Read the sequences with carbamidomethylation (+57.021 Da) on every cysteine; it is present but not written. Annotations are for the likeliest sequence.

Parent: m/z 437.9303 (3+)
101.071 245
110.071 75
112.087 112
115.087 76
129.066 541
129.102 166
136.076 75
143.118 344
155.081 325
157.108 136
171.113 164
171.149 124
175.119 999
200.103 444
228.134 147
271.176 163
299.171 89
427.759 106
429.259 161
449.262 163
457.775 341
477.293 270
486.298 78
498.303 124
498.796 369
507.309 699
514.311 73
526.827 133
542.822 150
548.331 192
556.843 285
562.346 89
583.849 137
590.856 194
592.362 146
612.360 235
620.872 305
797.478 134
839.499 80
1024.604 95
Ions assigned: y(1) +R = 175.119, y(7) 2+ = 457.775, y(8) 2+ +V = 507.309, y(9) 2+ +V = 556.843, y(10) 2+ +A = 592.362, y(11) 2+ +G = 620.872, b(2) +AG = 129.066, b(3) +A = 200.103, b(4) +V = 299.171, y(1)-H2O = 157.108, y(7)-NH3 2+ = 449.262, y(8)-NH3 2+ = 498.796, y(9)-NH3 2+ = 548.331, y(10)-NH3 2+ = 583.849, y(11)-NH3 2+ = 612.360, a(2) = 101.071, a(4) = 271.176, internal AV-CO = 143.118, internal AV = 171.113, internal GAV = 228.134, imm. R-NH3 = 112.087
ID: AGAVVAAVRWRR [secure]
Formula: C58H98N22O13
Theoretical neutral mass: 1310.7684 Da
Share of listed intensity explained: 71%
Cleavages seen: 6 of 11
Precursor neutral mass: 1310.769 Da
Residues the ladder does not order: A6-R11

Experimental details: Source organism: Homo sapiens. HLA-DQ was affinity purified with anti-DQ antibody SPV-L3, and peptides were acid eluted and desalted on C18 tips. Analysis used nano-LC on a PepMap C18 15 cm column with a 45 min gradient, Q Exactive data-dependent MS/MS, and MaxQuant label-free quantification. Recorded for this sample: strain: EBV-transformed B-lymphoblastoid cell line; material: cells; medium: RPMI with 10% fetal calf serum; extract: HLA-DQ bound peptides, anti-DQ affinity purification and acid elution; method: nano-LC C18, Q Exactive data-dependent acquisition, positive mode. Fragmentation was carried out by HCD.